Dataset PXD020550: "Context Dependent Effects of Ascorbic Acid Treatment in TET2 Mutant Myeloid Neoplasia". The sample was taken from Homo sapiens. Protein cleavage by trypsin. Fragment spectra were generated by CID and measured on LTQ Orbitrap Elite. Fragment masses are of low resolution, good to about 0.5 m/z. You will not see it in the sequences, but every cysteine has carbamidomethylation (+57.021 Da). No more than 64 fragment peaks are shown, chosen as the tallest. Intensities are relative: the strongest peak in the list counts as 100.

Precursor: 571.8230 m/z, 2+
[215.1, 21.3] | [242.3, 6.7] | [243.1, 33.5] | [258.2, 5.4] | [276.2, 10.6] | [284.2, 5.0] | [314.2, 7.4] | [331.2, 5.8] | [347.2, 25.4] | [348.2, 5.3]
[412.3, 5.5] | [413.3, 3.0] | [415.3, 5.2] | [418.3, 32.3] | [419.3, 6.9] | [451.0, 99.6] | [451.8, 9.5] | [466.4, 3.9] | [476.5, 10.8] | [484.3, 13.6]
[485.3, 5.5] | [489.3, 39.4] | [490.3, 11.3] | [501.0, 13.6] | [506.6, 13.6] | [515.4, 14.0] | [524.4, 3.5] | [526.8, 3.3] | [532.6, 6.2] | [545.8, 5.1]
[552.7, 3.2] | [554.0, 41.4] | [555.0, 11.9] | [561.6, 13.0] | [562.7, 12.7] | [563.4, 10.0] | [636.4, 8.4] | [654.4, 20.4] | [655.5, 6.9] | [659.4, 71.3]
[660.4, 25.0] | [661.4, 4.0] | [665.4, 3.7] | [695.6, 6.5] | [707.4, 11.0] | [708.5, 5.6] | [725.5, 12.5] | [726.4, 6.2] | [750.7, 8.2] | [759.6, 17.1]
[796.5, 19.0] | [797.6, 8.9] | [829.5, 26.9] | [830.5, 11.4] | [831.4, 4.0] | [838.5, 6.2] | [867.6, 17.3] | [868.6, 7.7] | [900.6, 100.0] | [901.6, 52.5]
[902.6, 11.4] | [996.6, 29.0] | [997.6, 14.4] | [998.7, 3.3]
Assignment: LEAK[+42.0106]K[+42.0106]AAAEK
Conf.: 0.90
Alternatives: nothing close
PTMs: acetylation on K4 and acetylation on K5
Molecular formula: C50H87N13O17
Matched intensity: 75%
Backbone bonds with an ion: 9 of 9
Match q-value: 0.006
Species: Homo sapiens
Measured neutral mass: 1141.631 Da
Residues whose order the peaks leave open: none
Fragment matches: 215.1 a2+, 243.1 b2+, 258.2 y2-H2O+, 276.2 y2+, 314.2 b3+, 347.2 y3+, 415.3 y7++, 418.3 y4+, 419.3 y4+ 13C, 451.0 y8++, 466.4 b4-H2O+, 484.3 b4+, 485.3 b4+ 13C, 489.3 y5+, 490.3 y5+ 13C, 515.4 y9++, 636.4 b5-H2O+, 654.4 b5+, 655.5 b5+ 13C, 659.4 y6+, 660.4 y6+ 13C, 707.4 b6-H2O+, 725.5 b6+, 726.4 b6+ 13C, 796.5 b7+, 797.6 b7+ 13C, 829.5 y7+, 830.5 y7+ 13C, 867.6 b8+, 868.6 b8+ 13C, 900.6 y8+, 901.6 y8+ 13C, 996.6 b9+, 997.6 b9+ 13C